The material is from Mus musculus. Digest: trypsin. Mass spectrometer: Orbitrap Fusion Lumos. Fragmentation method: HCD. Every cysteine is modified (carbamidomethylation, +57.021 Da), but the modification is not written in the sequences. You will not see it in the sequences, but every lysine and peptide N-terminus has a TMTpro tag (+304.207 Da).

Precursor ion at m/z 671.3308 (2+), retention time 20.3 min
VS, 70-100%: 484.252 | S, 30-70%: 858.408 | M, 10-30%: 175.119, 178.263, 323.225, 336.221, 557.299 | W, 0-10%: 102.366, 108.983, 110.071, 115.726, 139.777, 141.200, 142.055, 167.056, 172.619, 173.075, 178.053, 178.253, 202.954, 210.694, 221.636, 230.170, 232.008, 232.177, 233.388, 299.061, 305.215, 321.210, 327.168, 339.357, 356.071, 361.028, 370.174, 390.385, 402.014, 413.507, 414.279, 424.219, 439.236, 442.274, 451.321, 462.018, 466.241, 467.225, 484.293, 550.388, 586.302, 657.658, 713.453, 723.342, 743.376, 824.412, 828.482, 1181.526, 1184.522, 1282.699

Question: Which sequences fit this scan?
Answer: HDWDPPDR (prob. 0.90)

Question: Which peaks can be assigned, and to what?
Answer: 110.071 [Imm-H]; 175.119 [y1+]; 305.215 [intact tag]; 370.174 [y3-NH3+]; 414.279 [a1+]; 442.274 [b1+]; 466.241 [y4-H2O+]; 467.225 [y4-NH3+]; 484.252 [y4+]; 557.299 [b2+]; 743.376 [b3+]; 858.408 [b4+]

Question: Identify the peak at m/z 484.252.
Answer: The signal at m/z 484.252 corresponds to y4+, namely the last 4 residues (PPDR), charge 1+.